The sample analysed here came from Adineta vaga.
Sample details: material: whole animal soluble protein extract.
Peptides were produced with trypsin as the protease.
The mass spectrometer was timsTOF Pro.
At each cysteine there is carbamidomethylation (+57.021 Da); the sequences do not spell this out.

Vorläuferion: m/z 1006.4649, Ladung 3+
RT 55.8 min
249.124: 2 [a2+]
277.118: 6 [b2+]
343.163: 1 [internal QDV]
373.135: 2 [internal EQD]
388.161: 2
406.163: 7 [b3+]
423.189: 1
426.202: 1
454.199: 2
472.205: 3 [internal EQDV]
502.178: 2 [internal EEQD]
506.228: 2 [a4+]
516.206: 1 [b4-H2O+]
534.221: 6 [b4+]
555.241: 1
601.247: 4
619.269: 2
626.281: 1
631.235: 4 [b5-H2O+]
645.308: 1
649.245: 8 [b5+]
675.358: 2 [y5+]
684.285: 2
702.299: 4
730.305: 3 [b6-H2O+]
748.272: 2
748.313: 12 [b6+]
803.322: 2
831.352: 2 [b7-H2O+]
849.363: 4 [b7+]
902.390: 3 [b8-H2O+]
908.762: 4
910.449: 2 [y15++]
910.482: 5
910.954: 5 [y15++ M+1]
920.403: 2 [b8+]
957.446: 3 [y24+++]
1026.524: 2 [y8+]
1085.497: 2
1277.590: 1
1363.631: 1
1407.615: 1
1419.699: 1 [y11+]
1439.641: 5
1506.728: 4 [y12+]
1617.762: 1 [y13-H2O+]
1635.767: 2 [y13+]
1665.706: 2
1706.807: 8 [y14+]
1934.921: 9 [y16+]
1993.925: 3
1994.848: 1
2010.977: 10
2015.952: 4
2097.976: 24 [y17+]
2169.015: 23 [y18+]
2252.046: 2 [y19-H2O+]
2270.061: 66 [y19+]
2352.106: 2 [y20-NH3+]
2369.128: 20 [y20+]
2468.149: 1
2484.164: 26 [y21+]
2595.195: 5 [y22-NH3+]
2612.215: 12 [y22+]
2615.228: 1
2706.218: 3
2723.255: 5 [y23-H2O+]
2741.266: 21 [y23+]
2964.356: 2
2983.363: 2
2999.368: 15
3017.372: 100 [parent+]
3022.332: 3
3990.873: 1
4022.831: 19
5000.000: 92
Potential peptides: {"FEEQDVTAYDLAESQQHDHVCQVLR": "99%"}
Mods: only the fixed ones
Precursor mass error: +3.6 ppm
Matched intensity: 67%
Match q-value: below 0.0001
Neutral mass: 3016.373 Da